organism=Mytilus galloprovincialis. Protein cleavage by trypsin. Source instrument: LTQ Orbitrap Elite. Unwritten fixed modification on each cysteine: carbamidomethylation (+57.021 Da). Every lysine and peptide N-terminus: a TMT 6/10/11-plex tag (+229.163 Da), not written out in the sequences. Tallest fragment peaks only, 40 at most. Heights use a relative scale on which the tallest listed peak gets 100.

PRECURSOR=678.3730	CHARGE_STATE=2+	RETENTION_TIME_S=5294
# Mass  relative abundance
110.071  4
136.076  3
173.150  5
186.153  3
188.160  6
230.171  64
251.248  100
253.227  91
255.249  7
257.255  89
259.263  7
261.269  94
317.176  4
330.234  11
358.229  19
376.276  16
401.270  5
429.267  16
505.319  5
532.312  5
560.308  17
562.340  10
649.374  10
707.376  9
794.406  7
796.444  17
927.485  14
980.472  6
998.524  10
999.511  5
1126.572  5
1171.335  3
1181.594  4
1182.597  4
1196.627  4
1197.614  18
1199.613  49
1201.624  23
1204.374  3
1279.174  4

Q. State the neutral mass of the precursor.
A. 1354.731 Da, the result of (m/z minus 1.00728) times 2.

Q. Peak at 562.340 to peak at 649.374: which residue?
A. Spacing 87.034 -> serine (S), residue mass 87.032.

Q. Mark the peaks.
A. 230.171 (whole tag); 330.234 (a1); 358.229 (b1); 376.276 (y1); 401.270 (a2); 429.267 (b2); 505.319 (y2); 532.312 (a3); 560.308 (b3); 562.340 (y3); 649.374 (y4); 707.376 (b4); 794.406 (b5); 796.444 (y5); 927.485 (y6); 980.472 (b7); 998.524 (y7)

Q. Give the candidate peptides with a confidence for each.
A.
1) QAMFSGEK (very strong)

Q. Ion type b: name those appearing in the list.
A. b1, b2, b3, b4, b5 and b7.